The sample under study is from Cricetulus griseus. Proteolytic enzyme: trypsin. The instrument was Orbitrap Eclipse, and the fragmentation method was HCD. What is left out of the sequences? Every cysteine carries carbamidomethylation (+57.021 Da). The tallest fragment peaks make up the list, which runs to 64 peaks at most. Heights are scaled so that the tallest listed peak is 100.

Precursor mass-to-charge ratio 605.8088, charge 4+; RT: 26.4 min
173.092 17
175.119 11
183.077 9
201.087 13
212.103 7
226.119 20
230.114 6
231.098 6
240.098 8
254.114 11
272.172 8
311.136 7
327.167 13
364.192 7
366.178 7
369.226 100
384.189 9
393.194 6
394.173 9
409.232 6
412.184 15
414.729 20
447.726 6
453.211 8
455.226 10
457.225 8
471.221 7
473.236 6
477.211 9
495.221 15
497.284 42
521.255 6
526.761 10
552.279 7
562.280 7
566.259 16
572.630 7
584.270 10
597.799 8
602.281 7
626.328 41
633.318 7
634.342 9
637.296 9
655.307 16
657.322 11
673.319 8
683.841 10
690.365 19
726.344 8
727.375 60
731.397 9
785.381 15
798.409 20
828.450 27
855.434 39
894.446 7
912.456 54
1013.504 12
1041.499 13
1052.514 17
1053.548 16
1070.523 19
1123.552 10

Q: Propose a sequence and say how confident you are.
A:
#1 LREEEQQQPQTPQPPPQPHR [confident]

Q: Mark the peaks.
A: 175.12 is y1+ | 327.17 is PQT internal | 384.19 is b6-H2O++ | 393.19 is b6++ | 409.23 is y3+ | 414.73 is y7++ | 455.23 is QPQT internal | 457.23 is b7++ | 521.26 is b8++ | 552.28 is PQTPQ internal | 634.34 is y5+ | 657.32 is b5+ | 690.37 is y12++ | 731.40 is y6+ | 785.38 is b6+ | 828.45 is y7+ | 1041.50 is b8+ | 1123.55 is b19++
Looks chimeric with: EAAGTTAAAGTGGATEQPPR (3+, m/z 605.30): 201.09 is b2+ | 272.17 is y2+ | 369.23 is y3+ | 497.28 is y4+ | 602.28 is b7+ | 626.33 is y5+ | 673.32 is b8+ | 727.38 is y6+ | 798.41 is y7+ | 855.43 is y8+ | 912.46 is y9+ | 1013.50 is y10+ | 1070.52 is y11+